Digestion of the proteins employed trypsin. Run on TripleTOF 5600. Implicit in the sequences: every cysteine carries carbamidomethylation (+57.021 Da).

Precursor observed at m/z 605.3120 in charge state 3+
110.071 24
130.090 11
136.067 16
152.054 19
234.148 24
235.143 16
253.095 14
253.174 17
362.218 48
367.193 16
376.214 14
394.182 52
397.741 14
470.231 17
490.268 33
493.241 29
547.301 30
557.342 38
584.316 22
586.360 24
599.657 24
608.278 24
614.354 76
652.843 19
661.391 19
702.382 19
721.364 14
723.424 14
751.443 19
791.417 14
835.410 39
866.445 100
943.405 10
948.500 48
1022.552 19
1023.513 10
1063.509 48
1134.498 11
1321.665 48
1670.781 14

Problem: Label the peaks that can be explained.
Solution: 234.148 y(2), 394.182 y(3), 493.241 y(4), 608.278 y(5), 721.364 y(6), 835.410 y(7), 948.500 y(8), 1063.509 y(9), 557.342 b(5), 614.354 b(6), 376.214 b(7)++, 866.445 b(8), 490.268 b(9)++, 547.301 b(10)++, 1321.665 b(12), 652.843 b(12)-NH3++, 253.095 int HD, 110.071 imm(H)

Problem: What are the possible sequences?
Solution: IRSTVGHDLNLDVCSK
Estimated probability: 0.99

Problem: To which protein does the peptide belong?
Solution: Large ribosomal subunit protein bL31 (rpmE, P0A7N0), residues 24 to 39.